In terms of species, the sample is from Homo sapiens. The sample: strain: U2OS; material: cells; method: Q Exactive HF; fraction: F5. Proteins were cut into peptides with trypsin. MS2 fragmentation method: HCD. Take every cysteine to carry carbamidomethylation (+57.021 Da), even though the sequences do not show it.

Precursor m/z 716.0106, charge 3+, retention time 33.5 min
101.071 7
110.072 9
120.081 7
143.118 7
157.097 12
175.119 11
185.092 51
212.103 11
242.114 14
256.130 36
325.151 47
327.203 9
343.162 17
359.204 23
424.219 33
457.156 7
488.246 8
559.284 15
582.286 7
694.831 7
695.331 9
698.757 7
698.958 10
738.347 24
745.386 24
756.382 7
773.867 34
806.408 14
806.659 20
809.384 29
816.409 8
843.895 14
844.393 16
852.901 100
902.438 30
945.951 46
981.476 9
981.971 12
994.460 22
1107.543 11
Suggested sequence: (+42.01)-AAASVSAASGSHLSNSFAEPSR, 99%
Mods: acetylation on the N-terminus | Formula: C89H140N28O34 | Error: +0.6 ppm | Backbone bonds with an ion: 14 of 21 | Observed mass: 2145.010 Da | Order not fixed by the main ion series: A1-A2, G10-H12, S14-F17, P20-S21
Interpreted peaks: y1 at 175.12, y3 at 359.20, y4 at 488.25, y5 at 559.28, y9 at 994.46, y10 at 1107.54, y13^2 at 694.83, y14^2 at 738.35, y15^2 at 773.87, y16^2 at 809.38, y17^2 at 852.90, y19^2 at 945.95, y20^2 at 981.48, b2 at 185.09, b3 at 256.13, b4 at 343.16, y17-H2O^2 at 843.90, y17-NH3^2 at 844.39, b4-H2O at 325.15, b5-H2O at 424.22, b7-H2O at 582.29, a2 at 157.10, imm. H at 110.07, imm. F at 120.08, y13^2 M+1 at 695.33, y20^2 M+1 at 981.97